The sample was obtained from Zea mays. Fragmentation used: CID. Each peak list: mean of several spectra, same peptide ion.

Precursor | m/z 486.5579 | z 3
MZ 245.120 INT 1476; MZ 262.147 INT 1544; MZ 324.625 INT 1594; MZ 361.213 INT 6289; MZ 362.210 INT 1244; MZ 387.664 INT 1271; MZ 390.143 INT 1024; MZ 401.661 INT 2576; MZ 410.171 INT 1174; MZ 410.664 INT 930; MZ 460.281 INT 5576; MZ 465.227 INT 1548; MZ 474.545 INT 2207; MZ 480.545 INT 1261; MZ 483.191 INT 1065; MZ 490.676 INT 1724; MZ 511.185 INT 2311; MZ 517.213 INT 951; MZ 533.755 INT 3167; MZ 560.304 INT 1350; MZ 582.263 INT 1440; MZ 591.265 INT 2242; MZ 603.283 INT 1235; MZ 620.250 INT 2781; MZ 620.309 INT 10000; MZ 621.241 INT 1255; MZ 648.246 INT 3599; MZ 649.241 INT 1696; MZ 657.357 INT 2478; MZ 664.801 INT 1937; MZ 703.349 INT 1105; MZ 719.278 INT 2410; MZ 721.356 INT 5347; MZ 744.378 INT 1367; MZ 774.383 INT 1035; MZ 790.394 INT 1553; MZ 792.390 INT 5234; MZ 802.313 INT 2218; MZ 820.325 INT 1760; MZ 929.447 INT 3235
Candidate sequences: {"EFDHHATC(+57.02)VVSR": "99%"}
Modifications: carbamidomethylation on C8; Explained intensity: 76%; Order not shown by the fragments: S11-R12
Matched peaks:
- y2-NH3, 245.120
- y2, 262.147
- b5-H2O(2+), 324.625
- y3, 361.213
- y3+i, 362.210
- internal DHH, 390.143
- b7-H2O(2+), 410.664
- y4, 460.281
- y8(2+), 465.227
- p-H2O(3+), 480.545
- b8-H2O(2+), 490.676
- b4-H2O, 511.185
- y9(2+), 533.755
- y10-H2O(2+), 582.263
- y10(2+), 591.265
- y5-NH3, 603.283
- y5, 620.309
- b5-H2O, 648.246
- b5-H2O+i, 649.241
- y11(2+), 664.801
- y6-H2O, 703.349
- b6-H2O, 719.278
- y6, 721.356
- y7-H2O, 774.383
- y7, 792.390
- b7-H2O, 820.325
- y8, 929.447